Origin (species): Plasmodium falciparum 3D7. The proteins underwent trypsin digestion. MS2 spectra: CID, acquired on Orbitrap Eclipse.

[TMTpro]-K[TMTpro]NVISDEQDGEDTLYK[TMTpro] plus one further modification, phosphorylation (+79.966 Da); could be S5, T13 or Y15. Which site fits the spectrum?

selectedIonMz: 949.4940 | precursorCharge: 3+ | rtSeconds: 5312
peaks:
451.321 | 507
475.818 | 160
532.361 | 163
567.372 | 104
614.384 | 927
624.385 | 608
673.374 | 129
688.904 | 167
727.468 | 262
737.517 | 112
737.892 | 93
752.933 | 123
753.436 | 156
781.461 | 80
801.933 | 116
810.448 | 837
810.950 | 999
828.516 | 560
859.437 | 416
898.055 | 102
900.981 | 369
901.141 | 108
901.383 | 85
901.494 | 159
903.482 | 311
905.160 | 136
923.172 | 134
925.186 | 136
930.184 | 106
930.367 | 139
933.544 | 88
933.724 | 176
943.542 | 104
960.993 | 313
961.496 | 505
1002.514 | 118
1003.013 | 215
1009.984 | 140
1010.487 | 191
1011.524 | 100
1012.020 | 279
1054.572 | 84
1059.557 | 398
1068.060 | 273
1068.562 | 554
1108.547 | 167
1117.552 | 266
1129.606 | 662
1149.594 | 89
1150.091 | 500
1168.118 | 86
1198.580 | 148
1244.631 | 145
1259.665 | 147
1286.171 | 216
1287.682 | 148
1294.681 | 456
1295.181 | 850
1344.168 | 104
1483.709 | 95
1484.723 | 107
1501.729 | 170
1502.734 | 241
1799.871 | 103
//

y_4 at 828.516, b_9(2+) at 859.437 and y_7 at 1129.606 can be explained by S5 but not by T13. y_2 at 614.384, y_4 at 828.516 and y_7 at 1129.606: consistent with S5, not with Y15. The site is S5: [TMTpro]-K[TMTpro]NVIS[Phospho]DEQDGEDTLYK[TMTpro].

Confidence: confident, 99%
Ions assigned:
ion	m/z
y_1	451.32
b_3(2+)	475.82
b_4(2+)	532.36
y_2	614.38
b_6-H3PO4(2+)	624.39
b_6(2+)	673.37
b_7-H3PO4(2+)	688.90
y_3	727.47
b_1	737.52
b_7(2+)	737.89
b_8-H3PO4(2+)	752.93
b_8-H3PO4(2+) isotope	753.44
b_9-H3PO4(2+)	810.45
b_9-H3PO4(2+) isotope	810.95
y_4	828.52
b_9(2+)	859.44
b_11-H3PO4(2+)	903.48
y_5	943.54
b_12-H3PO4(2+)	960.99
b_12-H3PO4(2+) isotope	961.50
b_12(2+)	1009.98
b_12(2+) isotope	1010.49
b_13-H3PO4(2+)	1011.52
y_6-H2O	1054.57
b_14-H3PO4(2+)	1068.06
b_14-H3PO4(2+) isotope	1068.56
y_7	1129.61
b_15-H3PO4(2+)	1149.59
b_15(2+)	1198.58
y_8	1244.63
y_10	1501.73
y_10 isotope	1502.73